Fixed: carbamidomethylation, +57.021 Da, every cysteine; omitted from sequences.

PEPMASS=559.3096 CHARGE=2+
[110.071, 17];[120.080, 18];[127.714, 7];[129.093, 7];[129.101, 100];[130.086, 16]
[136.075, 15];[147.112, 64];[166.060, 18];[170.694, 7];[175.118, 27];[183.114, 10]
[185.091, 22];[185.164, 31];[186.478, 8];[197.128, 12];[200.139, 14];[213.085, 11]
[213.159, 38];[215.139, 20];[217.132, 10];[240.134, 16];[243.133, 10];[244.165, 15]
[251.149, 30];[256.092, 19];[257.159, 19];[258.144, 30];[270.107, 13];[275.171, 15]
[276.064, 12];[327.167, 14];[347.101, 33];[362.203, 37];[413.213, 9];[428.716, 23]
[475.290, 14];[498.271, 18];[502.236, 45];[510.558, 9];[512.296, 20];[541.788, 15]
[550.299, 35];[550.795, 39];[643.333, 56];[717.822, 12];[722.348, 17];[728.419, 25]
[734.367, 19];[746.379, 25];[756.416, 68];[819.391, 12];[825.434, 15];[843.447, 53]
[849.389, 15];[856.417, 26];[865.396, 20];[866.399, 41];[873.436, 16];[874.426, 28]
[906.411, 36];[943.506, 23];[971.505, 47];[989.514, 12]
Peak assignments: 147.11 (y1); 275.17 (y2); 362.20 (y3); 475.29 (y4); 512.30 (b5); 643.33 (b6); 756.42 (b7); 843.45 (b8); 971.51 (b9); 129.10 (y1-H2O); 130.09 (y1-NH3); 257.16 (y2-H2O); 258.14 (y2-NH3); 825.43 (b8-H2O); 728.42 (a7); 943.51 (a9); 550.30 (parent-H2O++); 550.80 (parent-NH3++)
Putative peptide: ARGNIMLSQK
Confidence in the match: high, 99%
Formula: C46H84N16O14S
Monoisotopic mass: 1116.6074 Da
Order not fixed by the main ion series: A1-I5

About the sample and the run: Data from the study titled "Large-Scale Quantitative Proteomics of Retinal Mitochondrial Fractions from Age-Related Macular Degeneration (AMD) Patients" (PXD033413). Sample origin: Homo sapiens. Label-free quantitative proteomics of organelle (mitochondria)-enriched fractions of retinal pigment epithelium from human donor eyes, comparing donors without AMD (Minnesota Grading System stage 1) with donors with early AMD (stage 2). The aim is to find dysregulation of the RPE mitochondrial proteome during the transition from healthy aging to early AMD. The sample: material: retinal pigment epithelium, organelle-enriched fraction; clinical group: no AMD (Minnesota Grading System stage 1). Protease for the digest: trypsin. Acquired on Orbitrap Fusion Lumos.